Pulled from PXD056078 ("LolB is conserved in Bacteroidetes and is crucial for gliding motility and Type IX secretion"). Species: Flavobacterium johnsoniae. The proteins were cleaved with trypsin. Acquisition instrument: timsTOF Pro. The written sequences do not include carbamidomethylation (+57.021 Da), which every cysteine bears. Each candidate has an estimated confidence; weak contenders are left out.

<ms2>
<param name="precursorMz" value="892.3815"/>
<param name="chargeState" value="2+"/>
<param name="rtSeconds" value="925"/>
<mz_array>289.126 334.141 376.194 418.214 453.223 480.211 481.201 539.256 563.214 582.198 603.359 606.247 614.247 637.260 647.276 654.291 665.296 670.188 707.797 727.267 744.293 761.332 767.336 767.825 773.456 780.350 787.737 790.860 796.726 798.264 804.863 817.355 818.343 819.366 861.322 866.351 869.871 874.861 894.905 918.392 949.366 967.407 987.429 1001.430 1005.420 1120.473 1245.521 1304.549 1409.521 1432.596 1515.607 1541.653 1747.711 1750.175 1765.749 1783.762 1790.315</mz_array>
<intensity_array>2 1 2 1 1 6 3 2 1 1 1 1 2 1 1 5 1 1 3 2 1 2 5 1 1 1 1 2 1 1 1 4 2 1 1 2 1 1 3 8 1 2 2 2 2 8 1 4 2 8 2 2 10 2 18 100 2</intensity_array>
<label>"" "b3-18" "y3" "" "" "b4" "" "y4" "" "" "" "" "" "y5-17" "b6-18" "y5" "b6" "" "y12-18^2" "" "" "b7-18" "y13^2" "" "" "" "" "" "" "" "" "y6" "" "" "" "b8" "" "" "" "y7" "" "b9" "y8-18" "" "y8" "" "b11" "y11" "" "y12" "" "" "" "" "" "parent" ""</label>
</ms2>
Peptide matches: {"YSTQGQNSTYDYSNR": "99%"}
Mods: none; Elemental formula: C74H106N22O30; Calculated monoisotopic mass: 1782.7445 Da; Precursor mass error: +2.2 ppm; Share of listed intensity explained: 65%; Bond coverage: 10 of 14; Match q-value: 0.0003; Precursor neutral mass: 1782.748 Da; Order taken from the database: Y1-S2, G5-Q6, S13-R15